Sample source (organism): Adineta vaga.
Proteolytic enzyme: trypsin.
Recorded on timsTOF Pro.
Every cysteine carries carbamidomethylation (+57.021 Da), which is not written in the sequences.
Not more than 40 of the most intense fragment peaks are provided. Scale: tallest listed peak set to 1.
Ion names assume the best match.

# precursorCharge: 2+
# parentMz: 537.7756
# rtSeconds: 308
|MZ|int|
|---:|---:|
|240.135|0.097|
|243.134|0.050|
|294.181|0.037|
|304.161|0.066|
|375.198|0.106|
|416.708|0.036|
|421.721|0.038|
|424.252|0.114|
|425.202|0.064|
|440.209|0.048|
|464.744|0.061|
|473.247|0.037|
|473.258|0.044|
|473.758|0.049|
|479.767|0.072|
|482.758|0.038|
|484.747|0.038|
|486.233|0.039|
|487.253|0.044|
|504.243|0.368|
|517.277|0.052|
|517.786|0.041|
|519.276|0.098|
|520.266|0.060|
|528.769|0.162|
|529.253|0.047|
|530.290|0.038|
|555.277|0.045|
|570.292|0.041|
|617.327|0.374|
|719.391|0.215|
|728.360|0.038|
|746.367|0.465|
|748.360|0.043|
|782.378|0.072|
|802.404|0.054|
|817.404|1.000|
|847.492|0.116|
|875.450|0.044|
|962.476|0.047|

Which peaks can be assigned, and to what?
304.161 y2 +ER
375.198 y3 +A
504.243 y4 +E
617.327 y5 +L
746.367 y6 +E
817.404 y7 +A
473.258 y8 2+ +K
486.233 y4-H2O
728.360 y6-H2O
464.744 y8-NH3 2+
240.135 b2-H2O
440.209 b4-H2O
528.769 prec-H2O 2+
243.134 internal-EL
473.758 y8 2+ iso1

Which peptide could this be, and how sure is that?
EKAELEAER
ID confidence: 99%

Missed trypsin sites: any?
1, namely after K2.

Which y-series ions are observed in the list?
y2, y3, y4, y5, y6, y7 and y8.

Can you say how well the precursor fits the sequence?
The expected m/z is 537.7749, making the error +1.3 ppm.

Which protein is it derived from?
AAA+ ATPase domain-containing protein (XAT740_LOCUS13847, A0A814HN76, Adineta ricciae), residues 3823 to 3831 (not unique: other genes encoding it, 15).